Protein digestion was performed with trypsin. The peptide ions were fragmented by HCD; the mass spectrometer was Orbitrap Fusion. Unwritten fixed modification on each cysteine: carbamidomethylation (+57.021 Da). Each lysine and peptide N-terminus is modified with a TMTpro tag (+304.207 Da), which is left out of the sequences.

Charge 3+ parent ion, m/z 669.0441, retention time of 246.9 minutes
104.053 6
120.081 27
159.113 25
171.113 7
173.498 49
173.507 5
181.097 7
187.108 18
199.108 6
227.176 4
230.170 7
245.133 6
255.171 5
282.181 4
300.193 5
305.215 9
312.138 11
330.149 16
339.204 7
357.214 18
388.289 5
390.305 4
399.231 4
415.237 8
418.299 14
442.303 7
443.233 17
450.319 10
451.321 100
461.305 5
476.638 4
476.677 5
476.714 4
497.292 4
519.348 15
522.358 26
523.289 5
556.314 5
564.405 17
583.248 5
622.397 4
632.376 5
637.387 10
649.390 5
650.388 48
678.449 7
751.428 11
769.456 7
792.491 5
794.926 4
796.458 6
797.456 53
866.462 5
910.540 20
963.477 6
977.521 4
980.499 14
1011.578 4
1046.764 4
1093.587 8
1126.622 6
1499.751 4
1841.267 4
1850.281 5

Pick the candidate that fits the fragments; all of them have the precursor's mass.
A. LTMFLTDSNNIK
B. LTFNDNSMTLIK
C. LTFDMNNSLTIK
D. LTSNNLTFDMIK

Which one? A, LTMFLTDSNNIK.

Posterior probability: 90%
Peak identities: 451.321 [y1+], 797.456 [b4+], 650.388 [b3+], 120.081 [immonium F], 910.540 [b5+], 564.405 [y2+], 519.348 [b2+], 418.299 [b1+], 305.215 [whole tag], 769.456 [a4+], 678.449 [y3+], 1126.622 [b7+], 104.053 [immonium M], 632.376 [b3-H2O+], 792.491 [y4+], 622.397 [a3+], 977.521 [y6-NH3+], 390.305 [a1+]